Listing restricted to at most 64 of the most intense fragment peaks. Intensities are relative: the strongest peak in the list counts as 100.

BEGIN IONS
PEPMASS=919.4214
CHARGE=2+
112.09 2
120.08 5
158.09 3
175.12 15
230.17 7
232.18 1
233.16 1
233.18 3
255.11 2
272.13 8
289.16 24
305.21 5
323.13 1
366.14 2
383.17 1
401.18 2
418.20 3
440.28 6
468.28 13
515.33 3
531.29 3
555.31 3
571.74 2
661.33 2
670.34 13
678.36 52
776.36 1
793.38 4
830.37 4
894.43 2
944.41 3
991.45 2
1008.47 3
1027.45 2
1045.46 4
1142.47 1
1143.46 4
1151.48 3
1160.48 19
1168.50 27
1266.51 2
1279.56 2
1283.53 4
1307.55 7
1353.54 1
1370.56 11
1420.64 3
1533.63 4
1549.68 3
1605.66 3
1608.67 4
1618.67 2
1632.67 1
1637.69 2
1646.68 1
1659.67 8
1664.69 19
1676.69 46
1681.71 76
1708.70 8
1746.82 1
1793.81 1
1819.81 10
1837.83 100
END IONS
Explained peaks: 175.12 is y1 +R, 289.16 is y2 +N, 418.20 is y3 +E, 531.29 is y4 +I, 678.36 is y5 +F, 793.38 is y6 +D, 894.43 is y7 +T, 1008.47 is y8 +N, 1168.50 is y9 +C(cam), 1283.53 is y10 +D, 1370.56 is y11 +S, 468.28 is b1 +(tmtpro)-Y, 555.31 is b2 +S, 670.34 is b3 +D, 830.37 is b4 +C(cam), 944.41 is b5 +N, 1045.46 is b6 +T, 1160.48 is b7 +D, 1307.55 is b8 +F, 1420.64 is b9 +I, 1549.68 is b10 +E, 158.09 is y1-NH3, 272.13 is y2-NH3, 401.18 is y3-NH3, 661.33 is y5-NH3, 776.36 is y6-NH3, 991.45 is y8-NH3, 1151.48 is y9-NH3, 1266.51 is y10-NH3, 1353.54 is y11-NH3, 1027.45 is b6-H2O, 1142.47 is b7-H2O, 1143.46 is b7-NH3, 440.28 is a1, 1279.56 is a8, 1837.83 is precursor, 112.09 is imm. R-NH3, 120.08 is imm. F, 305.21 is tag ion
Sequence: (tmtpro)-YSDC(cam)NTDFIENR
Confidence in the match: firm
Mods: a TMTpro tag on the N-terminus and carbamidomethylation on C4
Chemical formula: C71[13C]7H117N19[15N]2O28S
Precursor mass error: +0.5 ppm
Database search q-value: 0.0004
From protein: MAC-inhibitory protein (LOC103048075, A0A9F2R1B0)
Protein positions: 64-75
Taxon: Python bivittatus

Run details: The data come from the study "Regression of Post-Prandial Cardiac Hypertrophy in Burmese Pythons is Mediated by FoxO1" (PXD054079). The sample is from Python bivittatus. The study asks how post-prandial cardiac hypertrophy in Burmese pythons regresses during fasting after a meal. Python ventricular tissue from several feeding timepoints (2 pythons per timepoint, 2 preparations per ventricle) was profiled by TMT-based proteomics alongside transcriptomics, and FoxO1 function was tested in cultured cardiomyocytes treated with post-fed python plasma. Sample details: material: heart ventricle tissue; mixed: pooled feeding timepoints (TMT multiplex). For digestion, trypsin was used. Source instrument: Q Exactive HF-X. The software merged each recognised isotope cluster into one peak at charge 1.